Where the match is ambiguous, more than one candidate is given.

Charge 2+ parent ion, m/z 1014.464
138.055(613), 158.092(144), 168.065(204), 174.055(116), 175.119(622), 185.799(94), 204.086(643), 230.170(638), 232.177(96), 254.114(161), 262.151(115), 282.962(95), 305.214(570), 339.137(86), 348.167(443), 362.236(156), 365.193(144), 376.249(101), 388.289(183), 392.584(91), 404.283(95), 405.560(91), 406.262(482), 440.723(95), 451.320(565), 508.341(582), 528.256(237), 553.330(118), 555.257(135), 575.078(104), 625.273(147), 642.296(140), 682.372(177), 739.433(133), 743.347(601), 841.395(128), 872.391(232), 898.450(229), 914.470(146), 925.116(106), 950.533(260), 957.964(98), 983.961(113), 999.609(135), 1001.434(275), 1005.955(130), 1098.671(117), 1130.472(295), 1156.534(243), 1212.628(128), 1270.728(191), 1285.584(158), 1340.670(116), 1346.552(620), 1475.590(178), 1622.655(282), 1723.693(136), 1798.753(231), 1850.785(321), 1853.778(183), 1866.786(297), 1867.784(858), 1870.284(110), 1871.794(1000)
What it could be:
1. [+304.2071]-TFESEEEETNYW[+3.9949]R - probable, 90%
Calculated mass: 2026.9081 Da
Backbone bonds with an ion: 11 of 12
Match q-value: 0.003
Source protein: Nuclear distribution protein nudE homolog 1 (Nde1, Q9CZA6)
Position in protein: 7-19
Taxon: Mus musculus
Residues whose order the peaks leave open: S4-E5
Matched peaks: 158.092 (y1-NH3), 175.119 (y1), 305.214 (whole tag), 348.167 (y2-NH3), 365.193 (y2), 406.262 (b1), 528.256 (y3), 553.330 (b2), 625.273 (y4-NH3), 642.296 (y4), 682.372 (b3), 743.347 (y5), 872.391 (y6), 898.450 (b5), 1001.434 (y7), 1005.955 (precursor-NH3(2+)), 1130.472 (y8), 1156.534 (b7), 1285.584 (b8), 1346.552 (y10), 1475.590 (y11), 1622.655 (y12)

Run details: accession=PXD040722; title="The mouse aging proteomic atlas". The origin of the sample is Mus musculus. Experimental condition: strain: C57BL/6J; genotype: wild type; mixed in run: ages 6, 15, 24 and 30 months. The digesting enzyme was trypsin. Mass spectrometer: Orbitrap Fusion Lumos.